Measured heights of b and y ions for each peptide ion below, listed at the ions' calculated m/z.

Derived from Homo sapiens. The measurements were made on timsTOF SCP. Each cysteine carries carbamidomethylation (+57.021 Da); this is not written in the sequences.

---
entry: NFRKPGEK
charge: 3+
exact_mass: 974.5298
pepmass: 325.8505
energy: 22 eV
mz: [333.177, 357.716, 418.220, 430.230, 431.251, 546.315, 558.325, 714.426]
intensity: [49, 75, 83, 70, 100, 60, 56, 75]
assignment: ["y3", "y6++", "b3", "y4", "y7++", "b4", "y5", "y6"]

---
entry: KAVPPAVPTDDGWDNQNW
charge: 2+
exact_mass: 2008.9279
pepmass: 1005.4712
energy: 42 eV
mz: [299.208, 319.140, 396.261, 447.199, 493.313, 561.242, 564.350, 663.419, 676.269, 862.348, 976.546, 1091.573, 1347.524, 1446.592]
intensity: [51, 47, 61, 31, 4, 24, 53, 100, 24, 30, 47, 33, 59, 14]
assignment: ["b3", "y2", "b4", "y3", "b5", "y4", "b6", "b7", "y5", "y6", "b10", "b11", "y11", "y12"]

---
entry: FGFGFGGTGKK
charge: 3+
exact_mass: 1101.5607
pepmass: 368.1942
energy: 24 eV
mz: [275.208, 332.229, 409.187, 433.277, 478.253, 547.320, 613.277, 694.388, 751.410]
intensity: [53, 88, 70, 54, 42, 100, 7, 38, 55]
assignment: ["y2", "y3", "b4", "y4", "y10++", "y6", "b6", "y7", "y8"]

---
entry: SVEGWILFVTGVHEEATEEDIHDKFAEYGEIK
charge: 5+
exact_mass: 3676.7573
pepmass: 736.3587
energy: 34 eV
mz: [316.150, 373.172, 446.261, 559.251, 600.301, 609.324, 668.830, 672.335, 725.372, 738.367, 782.886, 785.419, 809.404, 911.928, 932.488, 997.971, 1031.556, 1062.492, 1084.567]
intensity: [62, 64, 70, 68, 92, 65, 42, 60, 75, 17, 80, 39, 49, 84, 48, 51, 66, 100, 35]
assignment: ["b3", "b4", "y4", "b5", "y10++", "y5", "y11++", "b6", "y12++", "y6", "y13++", "b7", "y7", "y15++", "b8", "y17++", "b9", "y18++", "y9"]

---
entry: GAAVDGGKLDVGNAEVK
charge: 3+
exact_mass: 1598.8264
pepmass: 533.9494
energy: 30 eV
mz: [246.181, 385.214, 414.198, 492.261, 593.825, 617.325, 651.338, 700.873, 716.394, 736.391, 771.910, 831.421, 944.505]
intensity: [82, 94, 99, 72, 33, 84, 59, 78, 67, 100, 83, 9, 71]
assignment: ["y2", "b9++", "b5", "b11++", "y12++", "y6", "y13++", "y14++", "y7", "y15++", "y16++", "y8", "y9"]

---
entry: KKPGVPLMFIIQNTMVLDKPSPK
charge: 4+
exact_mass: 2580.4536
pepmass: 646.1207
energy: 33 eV
mz: [257.197, 392.732, 426.262, 428.250, 499.796, 510.340, 556.345, 615.332, 671.372, 679.361, 720.477, 735.903, 784.455, 784.456, 883.525, 1014.565]
intensity: [84, 100, 62, 61, 78, 66, 9, 70, 39, 98, 71, 68, 52, 57, 55, 70]
assignment: ["b2", "y7++", "b8++", "y4", "b9++", "b5", "y5", "y11++", "y6", "y12++", "b7", "y13++", "b14++", "y7", "y8", "y9"]

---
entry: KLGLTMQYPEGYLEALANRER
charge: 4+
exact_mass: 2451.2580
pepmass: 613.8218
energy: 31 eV
mz: [415.236, 468.255, 513.340, 644.380, 646.341, 710.863, 759.389, 772.439, 829.464, 935.502, 958.506]
intensity: [100, 25, 24, 77, 59, 83, 85, 52, 30, 19, 54]
assignment: ["y7++", "b8++", "b5", "b6", "y11++", "y12++", "y13++", "b7", "y7", "b8", "y8"]

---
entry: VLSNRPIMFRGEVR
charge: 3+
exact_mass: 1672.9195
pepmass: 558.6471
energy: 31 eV
mz: [274.187, 300.192, 382.214, 390.740, 403.230, 460.251, 504.276, 552.803, 570.336, 607.845, 630.853, 636.356, 687.875, 700.877, 731.391, 750.411, 780.473, 787.933]
intensity: [100, 31, 31, 7, 20, 44, 31, 31, 13, 28, 14, 23, 44, 45, 42, 46, 13, 22]
assignment: ["y2", "b3", "y6++", "b7++", "y3", "y4", "y8++", "y9++", "b5", "b10++", "y10++", "b11++", "y11++", "b12++", "y12++", "b13++", "b7", "y13++"]

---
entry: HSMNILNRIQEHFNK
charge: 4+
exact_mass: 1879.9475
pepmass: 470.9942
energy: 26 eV
mz: [356.139, 408.224, 470.182, 536.288, 540.293, 545.283, 583.266, 593.310, 649.852, 668.843, 696.350, 763.415, 1298.696]
intensity: [48, 58, 37, 78, 75, 40, 56, 100, 49, 50, 24, 43, 81]
assignment: ["b3", "y3", "b4", "y8++", "b9++", "y4", "b5", "y9++", "y10++", "b11++", "b6", "y12++", "y10"]

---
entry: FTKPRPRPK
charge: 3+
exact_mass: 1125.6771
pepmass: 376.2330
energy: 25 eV
mz: [327.214, 375.740, 439.788, 490.312, 490.793, 497.319, 653.421, 750.473]
intensity: [44, 47, 100, 78, 46, 23, 29, 25]
assignment: ["y5++", "y6++", "y7++", "y8++", "b8++", "y4", "y5", "y6"]

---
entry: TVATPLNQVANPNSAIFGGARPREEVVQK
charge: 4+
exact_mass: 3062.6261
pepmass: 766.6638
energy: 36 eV
mz: [201.123, 272.160, 275.171, 373.208, 374.240, 470.261, 473.308, 583.345, 602.351, 634.857, 663.368, 697.388, 736.902, 793.444, 825.446, 828.963, 872.479, 887.495, 924.515, 929.500, 978.026, 984.547, 995.552, 1035.048, 1040.550, 1070.567, 1109.595, 1120.101, 1184.130, 1211.686, 1241.151, 1297.693, 1346.220]
intensity: [7, 30, 6, 100, 10, 4, 6, 5, 6, 7, 10, 10, 31, 10, 14, 21, 5, 12, 7, 20, 66, 7, 11, 19, 1, 38, 4, 14, 9, 3, 14, 5, 5]
assignment: ["b2", "b3", "y2", "b4", "y3", "b5", "y4", "b6", "y5", "y11++", "y12++", "b7", "y13++", "y14++", "b8", "y15++", "y16++", "y7", "b9", "y17++", "y18++", "y8", "b10", "y19++", "b21++", "y20++", "b11", "y21++", "y22++", "y10", "y23++", "y24++", "y25++"]